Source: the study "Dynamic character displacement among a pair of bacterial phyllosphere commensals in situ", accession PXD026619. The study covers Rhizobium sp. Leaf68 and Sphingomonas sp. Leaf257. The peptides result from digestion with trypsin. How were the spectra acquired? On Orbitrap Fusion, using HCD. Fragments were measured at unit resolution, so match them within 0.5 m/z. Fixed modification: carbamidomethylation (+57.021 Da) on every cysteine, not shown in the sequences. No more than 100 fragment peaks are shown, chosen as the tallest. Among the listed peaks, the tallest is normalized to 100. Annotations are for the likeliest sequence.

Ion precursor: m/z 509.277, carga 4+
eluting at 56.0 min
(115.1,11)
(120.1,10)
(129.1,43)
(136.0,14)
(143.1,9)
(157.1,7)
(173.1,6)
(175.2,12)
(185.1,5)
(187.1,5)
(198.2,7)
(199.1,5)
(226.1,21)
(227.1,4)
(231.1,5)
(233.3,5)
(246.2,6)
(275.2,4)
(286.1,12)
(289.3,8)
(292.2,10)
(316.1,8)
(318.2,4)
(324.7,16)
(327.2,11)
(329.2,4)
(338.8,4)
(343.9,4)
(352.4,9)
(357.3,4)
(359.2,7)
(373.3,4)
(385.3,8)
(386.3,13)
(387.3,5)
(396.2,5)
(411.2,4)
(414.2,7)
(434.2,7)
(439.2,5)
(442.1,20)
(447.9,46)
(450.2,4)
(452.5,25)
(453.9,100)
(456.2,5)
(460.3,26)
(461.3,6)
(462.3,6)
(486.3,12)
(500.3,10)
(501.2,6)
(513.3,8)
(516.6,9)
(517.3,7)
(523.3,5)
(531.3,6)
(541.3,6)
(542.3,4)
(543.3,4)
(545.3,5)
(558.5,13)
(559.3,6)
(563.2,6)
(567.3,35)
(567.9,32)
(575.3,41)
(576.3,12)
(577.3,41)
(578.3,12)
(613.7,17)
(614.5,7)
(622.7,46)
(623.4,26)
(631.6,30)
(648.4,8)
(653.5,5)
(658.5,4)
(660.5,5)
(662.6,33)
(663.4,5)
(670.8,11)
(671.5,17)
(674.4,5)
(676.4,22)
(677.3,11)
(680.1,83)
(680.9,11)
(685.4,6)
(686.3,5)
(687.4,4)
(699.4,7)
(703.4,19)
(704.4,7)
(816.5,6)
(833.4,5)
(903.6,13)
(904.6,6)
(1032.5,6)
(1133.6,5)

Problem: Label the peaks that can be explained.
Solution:
246.2,y2
359.2,y3
460.3,y4
575.3,y5
703.4,y6
352.4,y6²⁺
816.5,y7
903.6,y8
452.5,y8²⁺
1032.5,y9
1133.6,y10
567.3,y10²⁺
631.6,y11²⁺
680.1,y12²⁺
453.9,y12³⁺
292.2,b2
462.3,b4
577.3,b5
676.4,b6
157.1,y1-H2O
685.4,y6-H2O
648.4,a6
175.2,y1 or b3²⁺
136.0,immonium Y
461.3,y4 iso1
576.3,y5 iso1
578.3,b5 iso1
677.3,b6 iso1
704.4,y6 iso1
904.6,y8 iso1

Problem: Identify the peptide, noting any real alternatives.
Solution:
* YKGIDVPQTESLKDTIAR: 99%